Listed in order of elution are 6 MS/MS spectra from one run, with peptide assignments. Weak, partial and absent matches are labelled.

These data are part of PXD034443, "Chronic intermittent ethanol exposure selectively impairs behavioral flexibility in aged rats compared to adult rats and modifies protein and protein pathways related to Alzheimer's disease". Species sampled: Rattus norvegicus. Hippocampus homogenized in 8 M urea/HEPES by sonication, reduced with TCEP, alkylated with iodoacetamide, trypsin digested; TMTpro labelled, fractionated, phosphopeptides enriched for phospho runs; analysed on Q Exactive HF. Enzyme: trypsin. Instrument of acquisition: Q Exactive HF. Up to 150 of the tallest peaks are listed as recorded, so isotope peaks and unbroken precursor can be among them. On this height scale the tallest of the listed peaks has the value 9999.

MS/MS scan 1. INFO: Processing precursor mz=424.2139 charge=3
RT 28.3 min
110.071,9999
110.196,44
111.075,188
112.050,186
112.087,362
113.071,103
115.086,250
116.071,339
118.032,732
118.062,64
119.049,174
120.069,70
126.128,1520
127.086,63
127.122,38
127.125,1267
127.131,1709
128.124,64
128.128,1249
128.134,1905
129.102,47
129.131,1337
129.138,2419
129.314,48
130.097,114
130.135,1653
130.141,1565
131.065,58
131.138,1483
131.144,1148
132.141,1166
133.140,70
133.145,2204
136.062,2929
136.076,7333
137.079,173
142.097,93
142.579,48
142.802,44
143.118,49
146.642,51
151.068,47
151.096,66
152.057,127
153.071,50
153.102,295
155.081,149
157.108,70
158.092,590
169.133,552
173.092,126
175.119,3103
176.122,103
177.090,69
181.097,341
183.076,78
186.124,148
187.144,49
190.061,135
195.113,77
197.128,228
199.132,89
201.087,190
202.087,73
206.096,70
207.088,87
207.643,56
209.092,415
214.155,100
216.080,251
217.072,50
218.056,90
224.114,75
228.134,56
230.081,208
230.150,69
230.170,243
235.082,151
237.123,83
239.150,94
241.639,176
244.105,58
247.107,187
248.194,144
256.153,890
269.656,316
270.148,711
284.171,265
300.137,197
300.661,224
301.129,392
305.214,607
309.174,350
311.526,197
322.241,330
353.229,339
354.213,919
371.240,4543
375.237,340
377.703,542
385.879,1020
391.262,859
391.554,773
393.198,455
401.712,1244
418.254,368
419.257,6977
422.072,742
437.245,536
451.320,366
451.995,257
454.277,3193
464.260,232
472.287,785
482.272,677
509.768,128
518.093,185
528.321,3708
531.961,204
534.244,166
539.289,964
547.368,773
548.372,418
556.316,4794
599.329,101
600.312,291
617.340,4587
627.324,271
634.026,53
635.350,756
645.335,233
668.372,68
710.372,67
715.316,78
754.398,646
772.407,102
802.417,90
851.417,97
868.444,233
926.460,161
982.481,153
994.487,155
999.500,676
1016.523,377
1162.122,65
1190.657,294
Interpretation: [TMTpro]-NHYT[Phospho]PVR
Match probability: 95%
Molecular formula: C47[13C]7H85N14[15N]2O17P
Matched intensity: 77%
Marked peaks: 110.071: H immonium | 111.075: H immonium M+1 | 112.087: R-17 immonium | 126.128: reporter | 127.122: reporter | 127.125: reporter | 127.131: reporter | 128.124: reporter | 128.128: reporter | 128.134: reporter | 129.131: reporter | 129.138: reporter | 130.135: reporter | 130.141: reporter | 131.138: reporter | 131.144: reporter | 132.141: reporter | 133.140: reporter | 133.145: reporter | 136.076: Y immonium | 137.079: Y immonium M+1 | 157.108: y1-18 | 158.092: y1-17 | 169.133: internal PV-28 | 175.119: y1 | 176.122: y1 M+1 | 186.124: y3^2 | 197.128: internal PV | 269.656: b2-18^2 | 270.148: b2-17^2 | 301.129: internal HY | 305.214: whole tag | 309.174: y5-98^2 | 353.229: y3-18 | 354.213: y3-17 | 371.240: y3 | 377.703: y6-98^2 | 391.262: a1 | 391.554: prec-98^3 | 401.712: b4-98^2 | 419.257: b1 | 454.277: y4-98 | 528.321: a2 | 534.244: y4-18 | 539.289: b2-17 | 556.316: b2 | 617.340: y5-98 | 715.316: y5 | 754.398: y6-98 | 802.417: b4-98

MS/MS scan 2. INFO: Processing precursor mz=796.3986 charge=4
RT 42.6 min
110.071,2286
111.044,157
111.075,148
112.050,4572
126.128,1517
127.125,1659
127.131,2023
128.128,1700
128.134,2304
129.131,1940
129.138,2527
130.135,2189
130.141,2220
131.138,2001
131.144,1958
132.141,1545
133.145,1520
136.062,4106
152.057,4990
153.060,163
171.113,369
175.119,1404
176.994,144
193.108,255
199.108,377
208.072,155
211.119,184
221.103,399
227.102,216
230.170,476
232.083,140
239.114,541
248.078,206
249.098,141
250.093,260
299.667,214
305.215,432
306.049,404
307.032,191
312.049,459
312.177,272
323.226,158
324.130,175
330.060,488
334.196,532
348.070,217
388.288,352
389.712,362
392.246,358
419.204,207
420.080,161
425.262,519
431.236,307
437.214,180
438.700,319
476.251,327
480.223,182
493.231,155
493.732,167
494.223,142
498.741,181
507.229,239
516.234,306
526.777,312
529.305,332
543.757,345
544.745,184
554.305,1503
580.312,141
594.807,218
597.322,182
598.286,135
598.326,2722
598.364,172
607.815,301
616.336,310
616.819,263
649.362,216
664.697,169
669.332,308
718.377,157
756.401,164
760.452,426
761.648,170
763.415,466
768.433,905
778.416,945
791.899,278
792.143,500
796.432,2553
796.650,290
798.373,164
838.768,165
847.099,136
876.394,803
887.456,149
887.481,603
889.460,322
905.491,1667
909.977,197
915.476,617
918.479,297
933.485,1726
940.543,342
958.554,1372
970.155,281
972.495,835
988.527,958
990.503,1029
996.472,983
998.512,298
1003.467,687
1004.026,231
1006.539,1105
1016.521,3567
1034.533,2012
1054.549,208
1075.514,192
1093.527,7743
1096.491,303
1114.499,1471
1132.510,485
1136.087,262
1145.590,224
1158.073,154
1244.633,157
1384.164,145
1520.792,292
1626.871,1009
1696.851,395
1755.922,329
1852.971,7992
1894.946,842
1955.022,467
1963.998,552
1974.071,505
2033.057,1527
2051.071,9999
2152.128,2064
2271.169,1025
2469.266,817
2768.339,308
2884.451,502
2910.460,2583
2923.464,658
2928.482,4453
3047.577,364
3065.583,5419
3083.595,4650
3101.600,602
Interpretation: [TMTpro]-SHS[Phospho]PTHTPTPETK[TMTpro]PPTEDELHR
Match probability: 95%
Molecular formula: C122[13C]14H215N34[15N]4O47P
Matched intensity: 56%
Marked peaks: 110.071: H immonium | 111.075: H immonium M+1 | 126.128: reporter | 127.125: reporter | 127.131: reporter | 128.128: reporter | 128.134: reporter | 129.131: reporter | 129.138: reporter | 130.135: reporter | 130.141: reporter | 131.138: reporter | 131.144: reporter | 132.141: reporter | 133.145: reporter | 171.113: internal PT-28 | 175.119: y1 | 199.108: internal PT | 211.119: internal TH-28 | 221.103: internal TH-18 | 227.102: internal PE | 239.114: internal TH | 299.667: b3-98^2 | 305.215: whole tag | 312.177: y2 | 392.246: b1 | 425.262: y3 | 437.214: internal PTHT | 438.700: b5-18^2 | 498.741: y8^2 | 507.229: b6-18^2 | 516.234: b6^2 | 529.305: b2 | 554.305: y4 | 598.326: b3-98 | 616.819: b9-98^2 | 669.332: y5 | 760.452: internal PETK[TMTpro] | 763.415: y10^2 | 791.899: prec-18^4 | 792.143: prec-17^4 | 798.373: y6 | 876.394: b5-18 | 918.479: y13-17^2 | 933.485: b6-98 | 958.554: internal PTPETK[TMTpro] | 996.472: y8 | 1034.533: b7-98 | 1075.514: y9-18 | 1093.527: y9 | 1114.499: b7-18 | 1132.510: b7 | 1136.087: y17-18^2 | 1626.871: y11 | 1755.922: y12 | 1852.971: y13 | 2033.057: y15-18 | 2051.071: y15 | 2152.128: y16 | 2271.169: y17-18 | 2469.266: y19-18

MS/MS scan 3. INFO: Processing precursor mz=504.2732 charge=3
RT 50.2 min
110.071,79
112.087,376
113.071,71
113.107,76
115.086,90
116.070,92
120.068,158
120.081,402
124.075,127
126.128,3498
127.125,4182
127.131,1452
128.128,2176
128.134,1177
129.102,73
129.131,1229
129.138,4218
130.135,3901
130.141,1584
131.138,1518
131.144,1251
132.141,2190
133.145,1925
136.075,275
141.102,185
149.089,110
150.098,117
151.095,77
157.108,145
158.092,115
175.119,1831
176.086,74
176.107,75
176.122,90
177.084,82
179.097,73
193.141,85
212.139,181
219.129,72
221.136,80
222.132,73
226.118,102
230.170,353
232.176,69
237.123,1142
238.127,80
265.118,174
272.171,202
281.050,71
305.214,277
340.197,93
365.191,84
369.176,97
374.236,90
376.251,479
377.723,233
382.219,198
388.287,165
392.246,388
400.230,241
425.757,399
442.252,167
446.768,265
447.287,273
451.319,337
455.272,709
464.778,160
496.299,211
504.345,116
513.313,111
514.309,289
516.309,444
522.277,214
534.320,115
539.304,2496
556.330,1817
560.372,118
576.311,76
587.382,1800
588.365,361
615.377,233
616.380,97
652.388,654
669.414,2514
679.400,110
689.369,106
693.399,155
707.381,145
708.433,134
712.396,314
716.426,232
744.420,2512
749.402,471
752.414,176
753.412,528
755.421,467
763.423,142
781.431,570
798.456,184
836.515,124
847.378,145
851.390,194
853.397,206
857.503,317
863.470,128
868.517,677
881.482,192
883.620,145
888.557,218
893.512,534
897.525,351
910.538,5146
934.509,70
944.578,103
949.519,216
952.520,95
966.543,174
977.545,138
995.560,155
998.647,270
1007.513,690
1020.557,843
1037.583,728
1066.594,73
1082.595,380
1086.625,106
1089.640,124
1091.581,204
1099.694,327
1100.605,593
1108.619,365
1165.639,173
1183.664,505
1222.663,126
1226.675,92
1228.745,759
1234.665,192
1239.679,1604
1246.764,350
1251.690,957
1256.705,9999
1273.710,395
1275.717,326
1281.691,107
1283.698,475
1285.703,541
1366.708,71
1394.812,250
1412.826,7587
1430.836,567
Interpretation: [TMTpro]-AAS[Phospho]VELPQRR
Match probability: 99%
Molecular formula: C55[13C]7H109N18[15N]2O21P
Matched intensity: 48%
Marked peaks: 112.087: R-17 immonium | 126.128: reporter | 127.125: reporter | 127.131: reporter | 128.128: reporter | 128.134: reporter | 129.131: reporter | 129.138: reporter | 130.135: reporter | 130.141: reporter | 131.138: reporter | 131.144: reporter | 132.141: reporter | 133.145: reporter | 157.108: y1-18 | 158.092: y1-17 | 175.119: y1 | 176.122: y1 M+1 | 305.214: whole tag | 376.251: b1 | 382.219: internal PQR | 442.252: y3-17 | 447.287: b2 | 516.309: b3-98 | 539.304: y4-17 | 556.330: y4 | 615.377: b4-98 | 616.380: b4-98 M+1 | 652.388: y5-17 | 669.414: y5 | 744.420: b5-98 | 781.431: y6-17 | 798.456: y6 | 857.503: b6-98 | 897.525: y7 | 966.543: y8-98 | 1037.583: y9-98

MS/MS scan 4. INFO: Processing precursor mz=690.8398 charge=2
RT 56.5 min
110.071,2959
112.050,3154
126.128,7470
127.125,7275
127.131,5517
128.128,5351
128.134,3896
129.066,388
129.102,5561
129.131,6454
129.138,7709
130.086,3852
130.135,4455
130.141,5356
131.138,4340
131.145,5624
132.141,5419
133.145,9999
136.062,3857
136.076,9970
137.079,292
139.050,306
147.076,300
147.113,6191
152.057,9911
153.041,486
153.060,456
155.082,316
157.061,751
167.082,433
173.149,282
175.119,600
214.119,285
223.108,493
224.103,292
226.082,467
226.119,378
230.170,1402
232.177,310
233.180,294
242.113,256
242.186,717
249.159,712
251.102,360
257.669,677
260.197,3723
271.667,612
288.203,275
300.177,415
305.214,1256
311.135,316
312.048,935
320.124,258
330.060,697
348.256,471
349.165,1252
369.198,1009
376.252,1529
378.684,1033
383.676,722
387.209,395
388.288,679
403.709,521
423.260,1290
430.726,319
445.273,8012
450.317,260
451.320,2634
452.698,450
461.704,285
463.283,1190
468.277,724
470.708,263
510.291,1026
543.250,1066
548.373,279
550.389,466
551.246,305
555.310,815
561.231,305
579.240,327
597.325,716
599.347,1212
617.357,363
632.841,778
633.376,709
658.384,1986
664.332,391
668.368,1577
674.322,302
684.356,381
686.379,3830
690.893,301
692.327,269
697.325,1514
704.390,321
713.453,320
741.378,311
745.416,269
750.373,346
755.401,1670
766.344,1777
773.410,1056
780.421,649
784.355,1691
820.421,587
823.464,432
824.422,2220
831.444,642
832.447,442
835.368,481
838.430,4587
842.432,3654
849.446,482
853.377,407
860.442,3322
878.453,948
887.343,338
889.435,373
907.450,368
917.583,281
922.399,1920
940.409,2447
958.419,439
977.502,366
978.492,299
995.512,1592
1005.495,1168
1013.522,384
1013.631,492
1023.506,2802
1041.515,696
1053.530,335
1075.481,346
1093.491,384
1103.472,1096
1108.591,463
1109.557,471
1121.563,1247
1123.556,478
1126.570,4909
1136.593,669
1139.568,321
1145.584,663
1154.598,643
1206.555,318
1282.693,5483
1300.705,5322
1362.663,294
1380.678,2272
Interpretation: [TMTpro]-YESELS[Phospho]LR
Match probability: 95%
Molecular formula: C51[13C]7H95N12[15N]2O22P
Matched intensity: 44%
Marked peaks: 126.128: reporter | 127.125: reporter | 127.131: reporter | 128.128: reporter | 128.134: reporter | 129.131: reporter | 129.138: reporter | 130.135: reporter | 130.141: reporter | 131.138: reporter | 131.145: reporter | 132.141: reporter | 133.145: reporter | 136.076: Y immonium | 137.079: Y immonium M+1 | 175.119: y1 | 288.203: y2 | 300.177: y5-98^2 | 305.214: whole tag | 349.165: y5^2 | 383.676: y6-18^2 | 468.277: b1 | 597.325: b2 | 599.347: y5-98 | 684.356: b3 | 686.379: y6-98 | 697.325: y5 | 766.344: y6-18 | 784.355: y6 | 995.512: b6-98 | 1075.481: b6-18 | 1093.491: b6 | 1108.591: b7-98 | 1206.555: b7 | 1380.678: prec

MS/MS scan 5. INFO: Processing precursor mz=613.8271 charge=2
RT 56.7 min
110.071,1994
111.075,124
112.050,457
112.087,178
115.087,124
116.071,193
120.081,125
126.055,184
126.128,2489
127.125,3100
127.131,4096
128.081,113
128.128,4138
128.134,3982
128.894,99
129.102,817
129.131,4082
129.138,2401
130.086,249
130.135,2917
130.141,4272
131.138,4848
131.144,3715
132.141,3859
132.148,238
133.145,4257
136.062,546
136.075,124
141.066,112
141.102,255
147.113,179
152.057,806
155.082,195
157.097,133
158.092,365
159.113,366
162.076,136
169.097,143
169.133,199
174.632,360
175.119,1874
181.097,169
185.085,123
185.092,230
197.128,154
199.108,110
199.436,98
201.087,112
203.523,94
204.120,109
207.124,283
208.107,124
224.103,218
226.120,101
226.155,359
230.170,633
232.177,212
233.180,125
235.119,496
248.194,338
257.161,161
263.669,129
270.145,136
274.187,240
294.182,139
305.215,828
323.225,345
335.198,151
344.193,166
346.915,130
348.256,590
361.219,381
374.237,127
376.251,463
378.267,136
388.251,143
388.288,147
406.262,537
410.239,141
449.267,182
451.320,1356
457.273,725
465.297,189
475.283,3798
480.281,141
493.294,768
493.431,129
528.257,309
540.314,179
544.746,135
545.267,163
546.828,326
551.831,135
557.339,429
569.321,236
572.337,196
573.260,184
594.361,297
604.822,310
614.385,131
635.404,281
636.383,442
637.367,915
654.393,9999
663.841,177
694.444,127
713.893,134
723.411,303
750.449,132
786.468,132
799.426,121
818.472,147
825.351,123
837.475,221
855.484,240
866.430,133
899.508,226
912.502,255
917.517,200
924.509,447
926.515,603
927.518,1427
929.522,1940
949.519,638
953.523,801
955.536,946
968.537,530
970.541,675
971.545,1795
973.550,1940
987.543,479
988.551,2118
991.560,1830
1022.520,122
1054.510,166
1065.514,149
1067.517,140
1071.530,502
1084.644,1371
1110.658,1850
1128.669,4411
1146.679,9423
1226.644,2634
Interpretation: [TMTpro]-TS[Phospho]PPVSVR
Match probability: 99%
Molecular formula: C44[13C]7H89N12[15N]2O18P
Matched intensity: 57%
Marked peaks: 112.087: R-17 immonium | 126.128: reporter | 127.125: reporter | 127.131: reporter | 128.128: reporter | 128.134: reporter | 129.131: reporter | 129.138: reporter | 130.135: reporter | 130.141: reporter | 131.138: reporter | 131.144: reporter | 132.141: reporter | 132.148: reporter | 133.145: reporter | 158.092: y1-17 | 175.119: y1 | 257.161: y2-17 | 274.187: y2 | 294.182: internal PPV | 305.215: whole tag | 344.193: y3-17 | 361.219: y3 | 378.267: a1 | 406.262: b1 | 475.283: b2-98 | 480.281: internal PPVSV | 540.314: y5-17 | 545.267: a2 | 557.339: y5 | 572.337: b3-98 | 573.260: b2 | 604.822: prec-18^2 | 636.383: y6-18 | 637.367: y6-17 | 654.393: y6 | 723.411: y7-98 | 855.484: b6-98 | 866.430: b5 | 1226.644: prec

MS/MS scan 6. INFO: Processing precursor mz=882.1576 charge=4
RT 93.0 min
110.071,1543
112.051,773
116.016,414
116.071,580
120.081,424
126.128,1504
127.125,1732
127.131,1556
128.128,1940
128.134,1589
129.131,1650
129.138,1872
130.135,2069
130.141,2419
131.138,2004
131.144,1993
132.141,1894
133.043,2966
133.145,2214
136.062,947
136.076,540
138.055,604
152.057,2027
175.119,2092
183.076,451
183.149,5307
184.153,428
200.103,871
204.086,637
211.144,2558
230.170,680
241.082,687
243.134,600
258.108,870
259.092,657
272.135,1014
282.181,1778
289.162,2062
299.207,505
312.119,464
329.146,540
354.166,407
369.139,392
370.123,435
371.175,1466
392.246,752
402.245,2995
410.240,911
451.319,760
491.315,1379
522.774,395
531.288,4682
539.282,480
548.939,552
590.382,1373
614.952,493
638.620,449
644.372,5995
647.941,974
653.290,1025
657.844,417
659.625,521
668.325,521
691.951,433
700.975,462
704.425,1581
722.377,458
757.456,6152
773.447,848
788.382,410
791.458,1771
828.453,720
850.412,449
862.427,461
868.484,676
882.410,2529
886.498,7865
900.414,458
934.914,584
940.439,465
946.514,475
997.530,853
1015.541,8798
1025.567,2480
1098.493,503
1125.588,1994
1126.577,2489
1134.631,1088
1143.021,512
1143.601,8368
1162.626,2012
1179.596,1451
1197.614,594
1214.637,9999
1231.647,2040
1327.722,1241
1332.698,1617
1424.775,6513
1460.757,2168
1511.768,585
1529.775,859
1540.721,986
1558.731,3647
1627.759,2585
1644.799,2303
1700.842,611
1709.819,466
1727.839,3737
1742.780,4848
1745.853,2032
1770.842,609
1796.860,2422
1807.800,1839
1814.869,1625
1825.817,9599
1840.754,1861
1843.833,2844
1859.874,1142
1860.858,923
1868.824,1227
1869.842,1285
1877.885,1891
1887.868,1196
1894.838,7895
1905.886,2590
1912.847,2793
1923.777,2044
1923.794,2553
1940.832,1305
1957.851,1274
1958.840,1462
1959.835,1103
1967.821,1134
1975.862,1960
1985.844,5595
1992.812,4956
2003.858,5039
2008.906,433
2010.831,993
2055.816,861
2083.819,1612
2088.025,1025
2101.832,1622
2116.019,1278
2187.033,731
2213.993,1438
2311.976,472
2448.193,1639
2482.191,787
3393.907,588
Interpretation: [TMTpro]-SVVNSPHHS[Phospho]TQS[Phospho]DTC[Carbamidomethyl]PLAQEEILEINR
Match probability: 80%
Other candidates: [TMTpro]-SVVNSPHHST[Phospho]QS[Phospho]DTC[Carbamidomethyl]PLAQEEILEINR (confidence 10%); [TMTpro]-SVVNSPHHS[Phospho]TQSDT[Phospho]C[Carbamidomethyl]PLAQEEILEINR (confidence 5%)
Too few site-determining ions to place the modification firmly.
Marked peaks (best match): 110.071: H immonium | 126.128: reporter | 127.125: reporter | 127.131: reporter | 128.128: reporter | 128.134: reporter | 129.131: reporter | 129.138: reporter | 130.135: reporter | 130.141: reporter | 131.138: reporter | 131.144: reporter | 132.141: reporter | 133.043: C(cam) immonium | 133.145: reporter | 175.119: y1 | 183.149: internal PL-28 | 184.153: internal PL-28 M+1 | 200.103: internal AQ | 211.144: internal PL | 241.082: internal EE-18 | 243.134: internal EI | 258.108: internal QE | 259.092: internal EE | 272.135: y2-17 | 282.181: internal PLA | 289.162: y2 | 329.146: internal AQE | 371.175: internal C[Carbamidomethyl]PL | 392.246: b1 | 402.245: y3 | 410.240: internal PLAQ | 491.315: b2 | 531.288: y4 | 539.282: internal PLAQE | 590.382: b3 | 644.372: y5 | 647.941: b14^3 | 668.325: internal PLAQEE | 704.425: b4 | 757.456: y6 | 773.447: b5-18 | 791.458: b5 | 868.484: y7-18 | 886.498: y7 | 997.530: y8-18 | 1015.541: y8 | 1025.567: b7 | 1125.588: y9-18 | 1126.577: y9-17 | 1134.631: a8 | 1143.021: b18-98^2 | 1143.601: y9 | 1162.626: b8 | 1197.614: y10-17 | 1214.637: y10 | 1231.647: b9-98 | 1327.722: y11 | 1332.698: b10-98 | 1424.775: y12 | 1460.757: b11-98 | 1540.721: b11-18 | 1558.731: b11 | 1627.759: b12-98 | 1742.780: b13-98 | 1840.754: b13 | 1843.833: b14-98 | 1923.794: b14-18 | 2003.858: b15-98 | 2083.819: b15-18 | 2101.832: b15 | 2213.993: b17-98 | 2311.976: b17